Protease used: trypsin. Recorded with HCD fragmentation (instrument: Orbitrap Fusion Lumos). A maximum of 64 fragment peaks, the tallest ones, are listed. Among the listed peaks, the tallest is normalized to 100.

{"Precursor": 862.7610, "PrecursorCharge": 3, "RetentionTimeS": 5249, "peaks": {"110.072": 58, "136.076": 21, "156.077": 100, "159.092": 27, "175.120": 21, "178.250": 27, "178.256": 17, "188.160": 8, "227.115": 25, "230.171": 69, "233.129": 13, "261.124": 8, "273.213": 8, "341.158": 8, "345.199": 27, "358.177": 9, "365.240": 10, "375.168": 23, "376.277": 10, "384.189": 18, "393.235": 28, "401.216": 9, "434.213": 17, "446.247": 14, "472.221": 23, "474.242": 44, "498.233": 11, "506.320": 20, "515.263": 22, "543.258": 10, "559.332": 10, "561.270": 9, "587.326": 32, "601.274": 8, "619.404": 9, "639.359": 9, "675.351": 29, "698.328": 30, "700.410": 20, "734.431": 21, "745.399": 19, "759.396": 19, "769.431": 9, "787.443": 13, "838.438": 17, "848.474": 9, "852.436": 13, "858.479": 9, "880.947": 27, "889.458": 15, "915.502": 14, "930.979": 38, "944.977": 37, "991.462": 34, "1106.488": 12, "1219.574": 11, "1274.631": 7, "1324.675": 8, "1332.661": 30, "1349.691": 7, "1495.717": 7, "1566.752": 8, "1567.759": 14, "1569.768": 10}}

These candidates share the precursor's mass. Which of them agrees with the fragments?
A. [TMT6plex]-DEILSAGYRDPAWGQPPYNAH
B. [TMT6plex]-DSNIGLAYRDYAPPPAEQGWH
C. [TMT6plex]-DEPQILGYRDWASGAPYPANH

A - [TMT6plex]-DEILSAGYRDPAWGQPPYNAH. Matched fragment ions of the b and y series: 18 for A, 2 for B and 8 for C.

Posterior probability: 99%
Annotated peaks:
imm H: 110.072
imm Y: 136.076
y1+: 156.077
imm W: 159.092
y2+: 227.115
whole tag: 230.171
int. PY-CO: 233.129
int. PY: 261.124
y3+: 341.158
b1+: 345.199
int. PPY: 358.177
int. PYN: 375.168
a2+: 446.247
int. PPYN: 472.221
b2+: 474.242
int. PPYNA: 543.258
a3+: 559.332
b3+: 587.326
y5+: 601.274
b10++: 675.351
y6+: 698.328
b4+: 700.410
b12++: 759.396
b5-H2O+: 769.431
b5+: 787.443
b13++: 852.436
b6+: 858.479
b14++: 880.947
b7+: 915.502
b15++: 944.977
b10-NH3+: 1332.661
b10+: 1349.691